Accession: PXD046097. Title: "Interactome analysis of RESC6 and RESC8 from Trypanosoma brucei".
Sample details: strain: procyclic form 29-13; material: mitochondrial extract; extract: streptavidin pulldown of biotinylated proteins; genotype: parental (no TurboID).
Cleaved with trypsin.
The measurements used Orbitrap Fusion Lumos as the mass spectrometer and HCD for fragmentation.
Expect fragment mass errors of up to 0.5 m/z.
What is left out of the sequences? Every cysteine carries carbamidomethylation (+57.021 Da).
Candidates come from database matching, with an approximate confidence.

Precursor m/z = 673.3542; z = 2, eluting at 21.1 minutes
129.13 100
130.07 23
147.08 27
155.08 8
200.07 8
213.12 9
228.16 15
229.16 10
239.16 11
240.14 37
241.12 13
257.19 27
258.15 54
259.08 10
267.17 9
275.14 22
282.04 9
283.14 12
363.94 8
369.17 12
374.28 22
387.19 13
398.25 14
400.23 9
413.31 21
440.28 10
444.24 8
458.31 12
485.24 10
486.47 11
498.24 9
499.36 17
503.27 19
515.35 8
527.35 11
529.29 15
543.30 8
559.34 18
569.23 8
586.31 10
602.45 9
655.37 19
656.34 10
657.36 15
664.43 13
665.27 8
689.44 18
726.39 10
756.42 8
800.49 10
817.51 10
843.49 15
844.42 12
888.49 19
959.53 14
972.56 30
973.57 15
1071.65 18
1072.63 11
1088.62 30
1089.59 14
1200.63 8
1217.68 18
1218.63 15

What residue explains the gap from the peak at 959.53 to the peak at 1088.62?
The separation is 129.09, consistent with glutamate (E) at residue mass 129.04.

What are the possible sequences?
KEEAAQSVEVQK (0.99)

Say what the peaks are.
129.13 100 y1-18
130.07 23 ?
147.08 27 y1
155.08 8 ?
200.07 8 ?
213.12 9 ?
228.16 15 ?
229.16 10 ?
239.16 11 ?
240.14 37 b2-18
241.12 13 ?
257.19 27 y2-18
258.15 54 b2
259.08 10 ?
267.17 9 ?
275.14 22 y2
282.04 9 ?
283.14 12 ?
363.94 8 ?
369.17 12 b3-18
374.28 22 y3
387.19 13 b3
398.25 14 ?
400.23 9 ?
413.31 21 ?
440.28 10 b4-18
444.24 8 ?
458.31 12 b4
485.24 10 ?
486.47 11 ?
498.24 9 ?
499.36 17 ?
503.27 19 y4
515.35 8 ?
527.35 11 ?
529.29 15 b5
543.30 8 ?
559.34 18 ?
569.23 8 ?
586.31 10 ?
602.45 9 y5
655.37 19 ?
656.34 10 ?
657.36 15 b6
664.43 13 precursor-18^2
665.27 8 ?
689.44 18 y6
726.39 10 b7-18
756.42 8 ?
800.49 10 y7-17
817.51 10 y7
843.49 15 b8
844.42 12 ?
888.49 19 y8
959.53 14 y9
972.56 30 b9
973.57 15 b9 isotope
1071.65 18 b10
1072.63 11 b10 isotope
1088.62 30 y10
1089.59 14 y10 isotope
1200.63 8 y11-17
1217.68 18 y11
1218.63 15 y11 isotope

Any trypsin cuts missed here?
1 altogether: after K1.

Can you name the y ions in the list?
y1, y2, y3, y4, y5, y6, y7, y8, y9, y10 and y11.

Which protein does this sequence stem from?
Uncharacterized protein (Tb11.01.8440, Q381B5), residues 71 to 82.